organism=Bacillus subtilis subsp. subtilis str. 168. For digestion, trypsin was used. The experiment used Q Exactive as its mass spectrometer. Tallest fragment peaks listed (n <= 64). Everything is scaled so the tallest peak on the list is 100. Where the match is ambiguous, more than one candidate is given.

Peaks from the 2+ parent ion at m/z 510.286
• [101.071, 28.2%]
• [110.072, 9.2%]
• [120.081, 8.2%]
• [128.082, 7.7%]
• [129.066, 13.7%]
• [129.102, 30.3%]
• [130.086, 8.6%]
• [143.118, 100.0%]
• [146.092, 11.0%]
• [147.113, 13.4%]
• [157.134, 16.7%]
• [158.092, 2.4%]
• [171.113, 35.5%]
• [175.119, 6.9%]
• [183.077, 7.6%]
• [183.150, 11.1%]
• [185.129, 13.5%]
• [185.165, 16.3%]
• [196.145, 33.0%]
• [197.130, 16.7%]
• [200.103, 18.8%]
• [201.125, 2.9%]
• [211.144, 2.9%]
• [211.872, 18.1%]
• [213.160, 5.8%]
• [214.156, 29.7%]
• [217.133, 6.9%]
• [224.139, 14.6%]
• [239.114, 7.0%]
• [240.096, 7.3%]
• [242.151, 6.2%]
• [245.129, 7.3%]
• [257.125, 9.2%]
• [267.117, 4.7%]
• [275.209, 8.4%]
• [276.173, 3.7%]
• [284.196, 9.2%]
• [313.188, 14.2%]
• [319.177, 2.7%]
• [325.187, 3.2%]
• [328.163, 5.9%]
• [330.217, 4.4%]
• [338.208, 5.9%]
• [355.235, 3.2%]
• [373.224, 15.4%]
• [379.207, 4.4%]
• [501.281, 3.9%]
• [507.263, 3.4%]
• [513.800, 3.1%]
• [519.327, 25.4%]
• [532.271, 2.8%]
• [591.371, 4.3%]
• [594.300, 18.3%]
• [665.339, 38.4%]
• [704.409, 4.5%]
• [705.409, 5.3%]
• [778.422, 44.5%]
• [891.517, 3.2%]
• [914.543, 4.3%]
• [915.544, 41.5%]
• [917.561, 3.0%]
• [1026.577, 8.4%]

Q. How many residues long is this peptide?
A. It contains 9 residues.

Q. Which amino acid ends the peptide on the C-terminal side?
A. Arginine (R)

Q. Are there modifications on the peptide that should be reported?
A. No modifications to list.

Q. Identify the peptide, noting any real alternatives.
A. {"QIIASQFGR": 0.99}

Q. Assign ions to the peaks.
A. {"y_1": 175.119, "y_3": 379.207, "y_4": 507.263, "y_5": 594.300, "y_6": 665.339, "y_7": 778.422, "y_8": 891.517, "b_2": 242.151, "b_3": 355.235, "y_1-NH3": 158.092, "b_2-H2O": 224.139, "b_3-NH3": 338.208, "a_1": 101.071, "a_2": 214.156, "prec-H2O(2+)": 501.281, "immonium F": 120.081}